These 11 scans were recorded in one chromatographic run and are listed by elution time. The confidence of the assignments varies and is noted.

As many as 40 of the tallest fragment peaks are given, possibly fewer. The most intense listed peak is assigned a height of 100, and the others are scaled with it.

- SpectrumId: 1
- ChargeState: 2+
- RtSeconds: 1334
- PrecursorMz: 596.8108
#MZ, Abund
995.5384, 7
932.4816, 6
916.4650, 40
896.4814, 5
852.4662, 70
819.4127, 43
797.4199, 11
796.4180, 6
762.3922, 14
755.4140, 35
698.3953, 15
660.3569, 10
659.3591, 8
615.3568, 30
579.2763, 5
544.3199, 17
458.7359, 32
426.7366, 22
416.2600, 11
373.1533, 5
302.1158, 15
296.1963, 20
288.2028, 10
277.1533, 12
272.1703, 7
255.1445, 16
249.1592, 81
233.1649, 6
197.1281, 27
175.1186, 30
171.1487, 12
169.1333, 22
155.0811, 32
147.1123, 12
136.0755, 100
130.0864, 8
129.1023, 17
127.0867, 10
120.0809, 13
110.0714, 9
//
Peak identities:
175.12  y1 +R
288.20  y2 +I
416.26  y3 +Q
544.32  y4 +Q
615.36  y5 +A
762.39  y6 +M[Oxidation]
819.41  y7 +G
916.47  y8 +P
458.74  y8^2
277.15  b2 +LY
698.40  y6-CH4SO
755.41  y7-CH4SO
852.47  y8-CH4SO
426.74  y8-CH4SO^2
249.16  a2
127.09  int. PG-CO
155.08  int. PG
302.12  int. PGM[Oxidation]
373.15  int. PGM[Oxidation]A
136.08  immonium Y
Sequences that fit:
  LYPGM[Oxidation]AQQIR, probability 99%
Backbone bonds with an ion: 8 of 9
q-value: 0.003

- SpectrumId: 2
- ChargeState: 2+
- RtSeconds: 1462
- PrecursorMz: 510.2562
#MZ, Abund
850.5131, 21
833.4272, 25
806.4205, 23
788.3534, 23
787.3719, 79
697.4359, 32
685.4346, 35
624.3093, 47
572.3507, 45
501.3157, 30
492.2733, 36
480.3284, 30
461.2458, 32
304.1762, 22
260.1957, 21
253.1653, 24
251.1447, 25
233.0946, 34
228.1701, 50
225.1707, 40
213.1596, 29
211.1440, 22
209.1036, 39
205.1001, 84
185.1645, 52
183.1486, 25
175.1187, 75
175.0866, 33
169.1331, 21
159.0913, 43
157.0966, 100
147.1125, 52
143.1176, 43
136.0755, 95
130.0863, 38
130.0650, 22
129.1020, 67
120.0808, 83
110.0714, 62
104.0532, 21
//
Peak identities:
175.12  y1 +R
833.43  y7
110.07  immonium H
136.08  immonium Y
159.09  immonium W
Sequences that fit:
  WGLSHYTR, probability 35%
  anything else, probability 65%

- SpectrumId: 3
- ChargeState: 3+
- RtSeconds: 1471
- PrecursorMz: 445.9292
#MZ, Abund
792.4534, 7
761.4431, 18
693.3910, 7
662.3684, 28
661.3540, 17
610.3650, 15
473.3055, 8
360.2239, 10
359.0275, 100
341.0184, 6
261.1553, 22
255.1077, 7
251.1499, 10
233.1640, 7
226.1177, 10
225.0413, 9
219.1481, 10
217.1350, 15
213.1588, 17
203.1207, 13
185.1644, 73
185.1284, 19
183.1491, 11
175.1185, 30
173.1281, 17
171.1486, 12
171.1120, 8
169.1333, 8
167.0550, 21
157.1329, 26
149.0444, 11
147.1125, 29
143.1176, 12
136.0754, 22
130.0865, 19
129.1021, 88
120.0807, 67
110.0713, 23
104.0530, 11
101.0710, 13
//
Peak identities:
147.11  y1 +K
261.16  y2 +N
360.22  y3 +V
473.31  y4 +L
610.37  y5 +H
213.16  b2 +IV
129.10  y1-H2O
130.09  y1-NH3
185.16  a2
101.07  immonium Q
110.07  immonium H
Sequences that fit:
  IVNGTQLHLVNK, probability 98%
Backbone bonds with an ion: 6 of 11
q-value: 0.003

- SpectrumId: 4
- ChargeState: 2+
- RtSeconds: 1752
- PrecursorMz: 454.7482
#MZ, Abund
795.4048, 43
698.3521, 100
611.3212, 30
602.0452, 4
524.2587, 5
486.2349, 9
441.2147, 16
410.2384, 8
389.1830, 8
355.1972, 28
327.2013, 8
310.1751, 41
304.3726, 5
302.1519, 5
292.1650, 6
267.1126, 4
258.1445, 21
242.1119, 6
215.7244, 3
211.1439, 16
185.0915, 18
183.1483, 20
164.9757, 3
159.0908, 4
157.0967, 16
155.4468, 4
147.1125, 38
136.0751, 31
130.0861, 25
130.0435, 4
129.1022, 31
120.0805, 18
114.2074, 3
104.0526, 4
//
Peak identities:
147.11  y1 +K
310.18  y2 +Y
441.21  y3 +M
611.32  y5 +GL
698.35  y6 +S
795.40  y7 +P
211.14  b2 +LP
355.20  b4 +SG
129.10  y1-H2O
130.09  y1-NH3
292.17  y2-H2O
183.15  a2
327.20  a4
157.10  int. PS-CO
185.09  int. PS
242.11  int. PSG
258.14  int. SGL
302.15  int. GLM
389.18  int. SGLM
486.23  int. PSGLM
104.05  immonium M
136.08  immonium Y
Sequences that fit:
  LPSGLMYK, probability 99%
Backbone bonds with an ion: 7 of 7
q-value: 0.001

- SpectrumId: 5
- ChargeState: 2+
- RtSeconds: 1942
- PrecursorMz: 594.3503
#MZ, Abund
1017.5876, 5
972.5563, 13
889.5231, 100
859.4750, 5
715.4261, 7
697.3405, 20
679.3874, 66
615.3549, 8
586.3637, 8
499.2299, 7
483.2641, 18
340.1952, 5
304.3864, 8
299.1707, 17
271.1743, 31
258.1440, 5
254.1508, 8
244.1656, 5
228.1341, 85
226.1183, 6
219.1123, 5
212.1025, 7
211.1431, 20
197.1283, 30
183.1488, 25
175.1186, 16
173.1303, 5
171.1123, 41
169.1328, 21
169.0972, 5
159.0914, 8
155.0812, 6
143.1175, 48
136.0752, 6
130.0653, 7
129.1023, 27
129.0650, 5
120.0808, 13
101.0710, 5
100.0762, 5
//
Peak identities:
175.12  y1 +R
483.26  y5
679.39  y7 +PV
340.20  y7^2
889.52  y9 +PL
1017.59  y11 +GA
171.11  b2 +GL
228.13  b3 +G
299.17  b4 +A
143.12  a2
271.17  a4
101.07  int. GA-CO
129.07  int. GA
155.08  int. GP
169.10  int. AP
169.13  int. PV-CO
183.15  int. PL-CO
197.13  int. PV
211.14  int. PL
212.10  int. GGP
226.12  int. GAP
254.15  int. PVG
Sequences that fit:
  GLGAPLPVGGPPR, probability 75%
  anything else, probability 25%

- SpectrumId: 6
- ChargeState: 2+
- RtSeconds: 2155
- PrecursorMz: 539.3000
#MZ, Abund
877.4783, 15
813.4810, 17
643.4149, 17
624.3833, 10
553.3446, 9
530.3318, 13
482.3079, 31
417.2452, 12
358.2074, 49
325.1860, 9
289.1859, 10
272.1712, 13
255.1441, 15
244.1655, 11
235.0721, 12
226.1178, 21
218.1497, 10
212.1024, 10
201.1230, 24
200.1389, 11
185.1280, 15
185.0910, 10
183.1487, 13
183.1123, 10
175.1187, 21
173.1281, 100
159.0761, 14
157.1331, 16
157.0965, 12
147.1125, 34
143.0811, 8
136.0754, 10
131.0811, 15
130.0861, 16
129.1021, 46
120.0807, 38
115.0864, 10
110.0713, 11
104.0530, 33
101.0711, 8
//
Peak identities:
147.11  y1 +K
218.15  y2 +A
289.19  y3 +A
417.25  y4 +Q
530.33  y5 +I
643.41  y6 +L
877.48  y8 +SM[Oxidation]
201.12  b2 +SL
129.10  y1-H2O
130.09  y1-NH3
200.14  y2-H2O
813.48  y8-CH4SO
183.11  b2-H2O
173.13  a2
101.07  immonium Q
104.05  immonium M
Sequences that fit:
  SLSM[Oxidation]LIQAAK, probability 98%
Backbone bonds with an ion: 7 of 9
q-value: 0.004

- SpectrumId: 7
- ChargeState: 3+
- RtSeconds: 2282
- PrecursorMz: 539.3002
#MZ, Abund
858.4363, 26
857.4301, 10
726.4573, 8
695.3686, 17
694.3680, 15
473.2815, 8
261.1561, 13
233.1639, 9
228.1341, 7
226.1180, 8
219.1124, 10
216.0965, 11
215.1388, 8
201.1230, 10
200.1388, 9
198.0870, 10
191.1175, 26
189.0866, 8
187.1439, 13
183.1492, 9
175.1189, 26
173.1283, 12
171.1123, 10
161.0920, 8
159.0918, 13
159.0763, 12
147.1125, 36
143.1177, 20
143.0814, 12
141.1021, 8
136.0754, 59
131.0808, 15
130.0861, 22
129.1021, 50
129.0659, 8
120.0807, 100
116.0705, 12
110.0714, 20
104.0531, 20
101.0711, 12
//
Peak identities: none
Sequences that fit: unidentified

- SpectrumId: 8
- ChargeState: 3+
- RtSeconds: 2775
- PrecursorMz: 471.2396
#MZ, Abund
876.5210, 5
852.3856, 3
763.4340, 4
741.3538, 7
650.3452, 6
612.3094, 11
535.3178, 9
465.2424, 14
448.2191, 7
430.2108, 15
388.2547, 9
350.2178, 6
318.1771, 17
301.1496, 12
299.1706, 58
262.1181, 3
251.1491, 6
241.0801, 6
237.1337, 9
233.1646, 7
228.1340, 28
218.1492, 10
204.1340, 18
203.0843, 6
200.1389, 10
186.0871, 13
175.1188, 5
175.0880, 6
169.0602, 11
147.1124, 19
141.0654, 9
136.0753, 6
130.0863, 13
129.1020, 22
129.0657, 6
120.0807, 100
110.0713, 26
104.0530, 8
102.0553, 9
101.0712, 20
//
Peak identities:
147.11  y1 +K
204.13  y2 +G
318.18  y3 +N
465.24  y4 +F
612.31  y5 +F
741.35  y6 +E
228.13  b2 +VQ
299.17  b3 +A
430.21  b4 +M
129.10  y1-H2O
130.09  y1-NH3
301.15  y3-NH3
448.22  y4-NH3
852.39  y7-NH3
200.14  a2
175.09  int. AM-CO
203.08  int. AM
262.12  int. FN
101.07  immonium Q
102.06  immonium E
104.05  immonium M
120.08  immonium F
Sequences that fit:
  VQAMIQEFFNGK, probability 99%
Backbone bonds with an ion: 9 of 11
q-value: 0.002

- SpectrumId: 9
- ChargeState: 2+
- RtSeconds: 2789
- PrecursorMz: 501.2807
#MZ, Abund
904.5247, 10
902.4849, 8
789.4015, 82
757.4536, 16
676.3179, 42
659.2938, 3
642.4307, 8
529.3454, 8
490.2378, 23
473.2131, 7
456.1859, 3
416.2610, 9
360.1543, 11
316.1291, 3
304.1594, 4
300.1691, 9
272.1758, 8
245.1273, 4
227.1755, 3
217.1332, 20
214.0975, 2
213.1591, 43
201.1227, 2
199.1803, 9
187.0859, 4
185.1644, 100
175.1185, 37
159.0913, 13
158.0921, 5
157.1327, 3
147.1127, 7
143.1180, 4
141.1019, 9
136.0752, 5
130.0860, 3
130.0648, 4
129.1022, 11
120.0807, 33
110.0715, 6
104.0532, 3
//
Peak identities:
175.12  y1 +R
304.16  y2 +E
490.24  y3 +W
676.32  y4 +W
789.40  y5 +L
902.48  y6 +I
213.16  b2 +VI
158.09  y1-NH3
473.21  y3-NH3
659.29  y4-NH3
185.16  a2
199.18  int. IL-CO
227.18  int. IL
272.18  int. LW-CO
300.17  int. LW
316.13  int. WE
159.09  immonium W
Sequences that fit:
  VILWWER, probability 98%
Backbone bonds with an ion: 6 of 6
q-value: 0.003

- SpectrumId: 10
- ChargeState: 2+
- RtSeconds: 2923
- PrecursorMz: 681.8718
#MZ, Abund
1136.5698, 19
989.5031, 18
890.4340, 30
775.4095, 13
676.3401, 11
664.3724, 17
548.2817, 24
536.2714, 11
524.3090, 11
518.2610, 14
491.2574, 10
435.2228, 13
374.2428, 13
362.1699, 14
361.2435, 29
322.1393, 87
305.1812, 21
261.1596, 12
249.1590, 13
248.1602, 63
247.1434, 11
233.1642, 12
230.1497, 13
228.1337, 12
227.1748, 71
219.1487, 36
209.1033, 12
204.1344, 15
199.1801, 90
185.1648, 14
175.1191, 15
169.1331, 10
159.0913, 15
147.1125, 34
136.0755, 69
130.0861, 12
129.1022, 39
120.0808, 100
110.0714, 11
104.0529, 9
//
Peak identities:
147.11  y1 +K
204.13  y2 +G
305.18  y3 +T
491.26  y4 +W
548.28  y5 +G
676.34  y6 +Q
775.41  y7 +V
890.43  y8 +D
989.50  y9 +V
1136.57  y10 +F
227.17  b2 +LL
374.24  b3 +F
129.10  y1-H2O
130.09  y1-NH3
199.18  a2
219.15  int. FV-CO
228.13  int. VQ
233.16  int. LF-CO
247.14  int. FV
261.16  int. LF
362.17  int. FVD
120.08  immonium F
159.09  immonium W
Sequences that fit:
  LLFVDVQGWTGK, probability 99%
Backbone bonds with an ion: 10 of 11
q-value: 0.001

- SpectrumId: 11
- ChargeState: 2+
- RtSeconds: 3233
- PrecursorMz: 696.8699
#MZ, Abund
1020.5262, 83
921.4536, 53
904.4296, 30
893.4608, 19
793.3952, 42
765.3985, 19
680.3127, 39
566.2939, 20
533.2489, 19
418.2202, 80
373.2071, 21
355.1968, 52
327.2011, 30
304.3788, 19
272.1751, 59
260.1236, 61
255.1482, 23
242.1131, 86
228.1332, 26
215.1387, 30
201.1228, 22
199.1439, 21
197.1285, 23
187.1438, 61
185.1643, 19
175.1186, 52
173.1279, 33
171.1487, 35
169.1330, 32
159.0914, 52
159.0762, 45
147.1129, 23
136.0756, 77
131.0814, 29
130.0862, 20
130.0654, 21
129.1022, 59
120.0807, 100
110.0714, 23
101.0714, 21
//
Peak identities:
175.12  y1 +R
418.22  y3 +WG
533.25  y4 +D
680.31  y5 +F
793.40  y6 +L
921.45  y7 +Q
1020.53  y8 +V
159.08  b2 +SA
260.12  b3 +T
373.21  b4 +I
904.43  y7-NH3
242.11  b3-H2O
355.20  b4-H2O
131.08  a2
187.14  int. TI-CO
197.13  int. TI-H2O
215.14  int. TI
228.13  int. VQ
101.07  immonium Q
120.08  immonium F
159.09  immonium W
Sequences that fit:
  SATIVQLFDWGR, probability 99%
Backbone bonds with an ion: 9 of 11
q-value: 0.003

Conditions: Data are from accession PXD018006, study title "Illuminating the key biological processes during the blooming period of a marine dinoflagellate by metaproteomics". The material is from Prorocentrum donghaiense. Metaproteomic comparison of field-collected cells of the bloom-forming marine dinoflagellate Prorocentrum donghaiense at non-bloom, mid-bloom and late-bloom stages, asking how high biomass growth is sustained under low CO2 and inorganic nutrients. The deposited runs appear to be high-pH fractions of peptide samples. Proteolysis: trypsin. Fragmentation was carried out by HCD, with Q Exactive HF as the instrument.